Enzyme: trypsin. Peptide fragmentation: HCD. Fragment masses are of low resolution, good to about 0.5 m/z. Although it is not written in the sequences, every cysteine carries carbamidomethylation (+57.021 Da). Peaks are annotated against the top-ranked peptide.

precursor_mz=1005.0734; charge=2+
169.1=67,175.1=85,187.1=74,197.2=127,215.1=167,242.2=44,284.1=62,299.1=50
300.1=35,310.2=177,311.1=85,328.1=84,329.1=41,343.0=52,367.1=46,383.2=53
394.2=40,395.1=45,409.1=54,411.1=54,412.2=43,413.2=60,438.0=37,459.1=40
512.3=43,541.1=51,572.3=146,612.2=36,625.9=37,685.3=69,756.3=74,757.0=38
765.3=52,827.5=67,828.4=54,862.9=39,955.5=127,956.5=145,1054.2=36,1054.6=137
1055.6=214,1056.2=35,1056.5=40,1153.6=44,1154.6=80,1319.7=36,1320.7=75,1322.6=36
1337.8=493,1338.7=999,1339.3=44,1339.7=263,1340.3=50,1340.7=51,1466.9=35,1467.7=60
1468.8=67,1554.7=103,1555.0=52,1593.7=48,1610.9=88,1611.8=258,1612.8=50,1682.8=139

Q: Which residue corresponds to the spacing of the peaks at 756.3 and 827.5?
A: Subtraction gives 71.2, which matches the residue mass of alanine (A) (71.0).

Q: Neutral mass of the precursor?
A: 2008.132 Da, found by subtracting 1.00728 from the m/z and multiplying the difference by 2.

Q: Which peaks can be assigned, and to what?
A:
* 175.1 = y1
* 572.3 = y5
* 685.3 = y6
* 756.3 = y7
* 827.5 = y8
* 1054.6 = y10
* 1153.6 = y11
* 1337.8 = y13
* 1610.9 = y16
* 215.1 = b2
* 328.1 = b3
* 1319.7 = y13-18
* 1320.7 = y13-17
* 197.2 = b2-18
* 310.2 = b3-18
* 187.1 = a2
* 1154.6 = a12
* 955.5 = y9 or b10

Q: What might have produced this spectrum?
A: ITLAGSEPSVVQAALGQLVR, 99%

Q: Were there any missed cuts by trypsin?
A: No site was missed.

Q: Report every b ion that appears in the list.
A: b2 and b3.

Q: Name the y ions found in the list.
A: y1, y5, y6, y7, y8, y10, y11, y13 and y16.

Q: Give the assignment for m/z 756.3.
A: The signal at m/z 756.3 is annotated y7: the last 7 residues (ALGQLVR), charge 1+.